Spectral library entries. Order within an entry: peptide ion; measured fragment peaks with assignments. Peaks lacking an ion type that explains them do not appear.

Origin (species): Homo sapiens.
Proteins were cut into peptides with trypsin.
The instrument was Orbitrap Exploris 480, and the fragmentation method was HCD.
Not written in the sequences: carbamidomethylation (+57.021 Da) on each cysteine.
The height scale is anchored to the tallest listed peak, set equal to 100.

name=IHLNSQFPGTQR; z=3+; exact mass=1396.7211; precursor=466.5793
Product m/z | I [%] | annotation
110.071 | 6 | H immonium
120.080 | 70 | F immonium
175.118 | 8 | y(1)
251.148 | 10 | b(2)
279.652 | 37 | y(5)++
364.232 | 9 | b(3)
404.225 | 4 | y(3)
461.244 | 21 | y(4)
478.277 | 5 | b(4)
541.276 | 5 | y(5)-NH3
547.294 | 6 | b(5)-H2O
558.296 | 100 | y(5)
565.310 | 6 | b(5)
665.371 | 4 | a(6)
675.356 | 13 | b(6)-H2O
693.365 | 23 | b(6)
840.435 | 4 | b(7)
Estimated confidence: very strong, 99%

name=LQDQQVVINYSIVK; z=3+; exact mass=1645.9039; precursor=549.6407
Product m/z | I [%] | annotation
129.102 | 97 | y(1)-H2O
130.085 | 16 | y(1)-NH3
136.075 | 30 | Y immonium
147.112 | 29 | y(1)
242.149 | 16 | b(2)
372.152 | 25 | int(QDQ)
446.300 | 21 | y(4)
485.228 | 28 | b(4)
609.361 | 32 | y(5)
613.291 | 61 | b(5)
695.337 | 24 | b(6)-NH3
712.358 | 59 | b(6)
723.396 | 74 | y(6)
836.486 | 100 | y(7)
935.552 | 46 | y(8)
Estimated confidence: very strong, 99%

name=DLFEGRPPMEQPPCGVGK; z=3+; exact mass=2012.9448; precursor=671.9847
Product m/z | I [%] | annotation
120.080 | 47 | F immonium
129.102 | 7 | y(1)-H2O
147.112 | 5 | y(1)
201.123 | 100 | a(2)
204.134 | 13 | y(2)
229.117 | 32 | b(2)
249.123 | 9 | int(FE-CO)
277.117 | 8 | int(FE)
357.683 | 16 | y(7)++
376.185 | 5 | b(3)
490.240 | 6 | int(FEGR)
617.305 | 13 | y(6)
648.807 | 6 | y(12)++
714.357 | 53 | y(7)
718.346 | 4 | b(6)
746.856 | 4 | y(14)-NH3++
755.366 | 53 | y(14)++
810.886 | 7 | y(15)-H2O++
811.373 | 9 | y(15)-NH3++
815.397 | 5 | b(7)
819.887 | 52 | y(15)++
893.421 | 77 | y(16)++
925.421 | 9 | b(17)-H2O++
1296.596 | 7 | y(12)
1300.603 | 5 | b(11)
Estimated confidence: very strong, 99%

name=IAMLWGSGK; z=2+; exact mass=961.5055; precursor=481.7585
Product m/z | I [%] | annotation
129.102 | 72 | y(1)-H2O
130.085 | 12 | y(1)-NH3
147.112 | 23 | y(1)
157.133 | 61 | a(2)
159.092 | 12 | W immonium
185.128 | 53 | b(2)
291.166 | 19 | y(3)
316.169 | 17 | b(3)
348.187 | 33 | y(4)
534.265 | 84 | y(5)
647.347 | 43 | y(6)
778.390 | 100 | y(7)
849.425 | 96 | y(8)
Estimated confidence: very strong, 99%